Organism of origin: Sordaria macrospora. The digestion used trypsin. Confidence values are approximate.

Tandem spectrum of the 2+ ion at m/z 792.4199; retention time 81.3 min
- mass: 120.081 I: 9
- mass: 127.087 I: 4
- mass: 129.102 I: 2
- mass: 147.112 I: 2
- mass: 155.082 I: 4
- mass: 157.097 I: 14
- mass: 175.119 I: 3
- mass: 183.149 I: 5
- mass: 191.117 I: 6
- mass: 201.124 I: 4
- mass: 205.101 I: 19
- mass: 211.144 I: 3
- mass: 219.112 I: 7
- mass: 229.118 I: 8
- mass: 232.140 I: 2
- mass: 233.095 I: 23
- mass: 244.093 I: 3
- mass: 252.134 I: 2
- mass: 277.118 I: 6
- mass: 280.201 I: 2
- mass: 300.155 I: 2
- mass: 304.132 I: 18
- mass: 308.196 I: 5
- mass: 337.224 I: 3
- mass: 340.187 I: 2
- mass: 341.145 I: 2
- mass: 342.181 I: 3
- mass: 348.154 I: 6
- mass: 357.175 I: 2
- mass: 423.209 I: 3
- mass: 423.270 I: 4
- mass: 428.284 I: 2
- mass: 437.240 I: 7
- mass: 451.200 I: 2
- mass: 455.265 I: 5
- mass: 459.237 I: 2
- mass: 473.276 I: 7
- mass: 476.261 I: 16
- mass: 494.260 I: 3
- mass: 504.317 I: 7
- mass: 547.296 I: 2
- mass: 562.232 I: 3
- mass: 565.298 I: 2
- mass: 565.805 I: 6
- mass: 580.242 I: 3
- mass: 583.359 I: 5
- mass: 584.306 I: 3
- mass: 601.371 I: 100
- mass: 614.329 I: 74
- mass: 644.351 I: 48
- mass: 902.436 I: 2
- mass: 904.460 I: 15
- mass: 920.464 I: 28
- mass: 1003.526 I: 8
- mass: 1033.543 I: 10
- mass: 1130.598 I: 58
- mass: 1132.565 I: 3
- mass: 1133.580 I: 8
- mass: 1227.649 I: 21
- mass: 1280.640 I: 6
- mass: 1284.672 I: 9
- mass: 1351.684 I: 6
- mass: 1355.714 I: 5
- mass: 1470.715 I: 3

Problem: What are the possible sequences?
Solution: IDAGPPIEFPAPFGR [highly likely]

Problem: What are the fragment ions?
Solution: 120.081 imm F; 127.087 internal GP-CO; 155.082 internal GP; 175.119 y1; 183.149 internal PI-CO; 201.124 a2; 211.144 internal PI; 229.118 b2; 232.140 y2; 244.093 internal DAG; 252.134 internal GPP; 277.118 internal EF; 300.155 b3; 308.196 internal PPI; 340.187 internal PIE; 341.145 internal DAGP; 357.175 b4; 437.240 internal PPIE; 459.237 y4-NH3; 476.261 y4; 547.296 y5; 565.805 y10^2; 584.306 internal PPIEF; 614.329 y11^2; 644.351 y6; 920.464 y8; 1033.543 y9; 1130.598 y10; 1227.649 y11; 1284.672 y12; 1355.714 y13

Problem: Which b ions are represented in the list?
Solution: b2, b3 and b4.

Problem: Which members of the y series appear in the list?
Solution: y1, y2, y4, y5, y6, y8, y9, y10, y11, y12 and y13.

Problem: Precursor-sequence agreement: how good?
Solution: Calculated m/z: 792.4145; error: +6.9 ppm.

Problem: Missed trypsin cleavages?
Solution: Zero.